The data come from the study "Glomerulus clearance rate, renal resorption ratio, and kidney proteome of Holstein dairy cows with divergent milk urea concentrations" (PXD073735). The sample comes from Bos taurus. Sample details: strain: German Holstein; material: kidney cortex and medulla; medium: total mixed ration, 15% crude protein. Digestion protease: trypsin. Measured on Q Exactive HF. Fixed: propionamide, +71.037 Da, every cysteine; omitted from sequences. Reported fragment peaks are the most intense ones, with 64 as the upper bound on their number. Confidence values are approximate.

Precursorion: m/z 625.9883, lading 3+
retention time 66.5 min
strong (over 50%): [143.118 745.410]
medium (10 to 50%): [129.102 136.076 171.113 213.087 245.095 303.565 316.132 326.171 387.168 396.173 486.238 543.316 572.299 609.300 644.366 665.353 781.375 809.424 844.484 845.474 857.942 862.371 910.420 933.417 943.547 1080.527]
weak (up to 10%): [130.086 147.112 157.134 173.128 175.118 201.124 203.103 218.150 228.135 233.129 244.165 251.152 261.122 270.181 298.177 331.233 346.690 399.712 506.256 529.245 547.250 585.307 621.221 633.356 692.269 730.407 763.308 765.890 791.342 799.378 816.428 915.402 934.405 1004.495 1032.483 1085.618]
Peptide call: GIGN(deam)GFPM(ox)AAVVTTPDIAK (confidence 0.95)
Mods: deamidation on N4 and oxidation on M8
Formula: C83H134N20O27S
Matched intensity: 65%
Taxon: Bos taurus
Precursor neutral mass: 1874.943 Da
Order not fixed by the main ion series: G1-I2, N4-F6, P7-M8, P15-D16
Peak assignments: 129.102 y1-H2O, 130.086 y1-NH3, 143.118 a2, 147.112 y1, 171.113 b2, 201.124 y2-NH3, 203.103 int(TT), 213.087 int(PD), 218.150 y2, 228.135 b3, 245.095 int(PM(ox)), 270.181 int(AVV), 316.132 int(PM(ox)A), 326.171 int(PDI), 331.233 y3, 387.168 int(PM(ox)AA), 486.238 int(PM(ox)AAV), 529.245 b6-H2O, 543.316 y5, 547.250 b6, 585.307 int(PM(ox)AAVV), 633.356 y13-CH4SO 2+, 644.366 y6, 665.353 y13 2+, 745.410 y7, 791.342 b8, 844.484 y8, 862.371 b9, 915.402 b10-H2O, 933.417 b10, 943.547 y9, 1004.495 a11, 1032.483 b11, 1085.618 y11